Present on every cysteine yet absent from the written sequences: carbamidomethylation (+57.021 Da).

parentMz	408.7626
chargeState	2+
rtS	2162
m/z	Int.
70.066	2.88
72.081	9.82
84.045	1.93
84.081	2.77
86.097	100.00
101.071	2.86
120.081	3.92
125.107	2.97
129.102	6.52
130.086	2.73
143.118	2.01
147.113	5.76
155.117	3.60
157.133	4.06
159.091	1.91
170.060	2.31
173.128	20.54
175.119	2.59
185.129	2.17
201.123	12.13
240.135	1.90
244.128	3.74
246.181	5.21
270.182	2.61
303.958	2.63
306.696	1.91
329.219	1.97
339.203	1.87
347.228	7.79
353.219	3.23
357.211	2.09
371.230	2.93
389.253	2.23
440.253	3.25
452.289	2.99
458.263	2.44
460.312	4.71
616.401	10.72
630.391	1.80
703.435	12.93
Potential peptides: {"LSGVLTVK": "confident, 99%"}
Modifications: none
Calculated monoisotopic mass: 815.5117 Da
Precursor error: -1.2 ppm
Bond coverage: 6 of 7
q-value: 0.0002
Protein's organism: Mus musculus
Measured neutral mass: 815.511 Da
Order not shown by the fragments: G3-V4
Fragment assignments:
mz,ion
86.097,L/I immonium
173.128,a2
703.435,y7
201.123,b2
616.401,y6
72.081,V immonium
347.228,y3
129.102,y1-H2O
147.113,y1
246.181,y2
460.312,y4
244.128,SGV internal
452.289,b5-H2O
371.230,GVLT internal
84.081,K-NH3 immonium
130.086,y1-NH3
270.182,GVL internal
357.211,b4
329.219,y3-H2O
240.135,b3-H2O
339.203,b4-H2O

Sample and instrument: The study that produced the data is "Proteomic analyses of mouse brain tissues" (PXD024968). Organism: Mus musculus. Digested with trypsin. The spectra come from Q Exactive HF, and fragmentation was by HCD.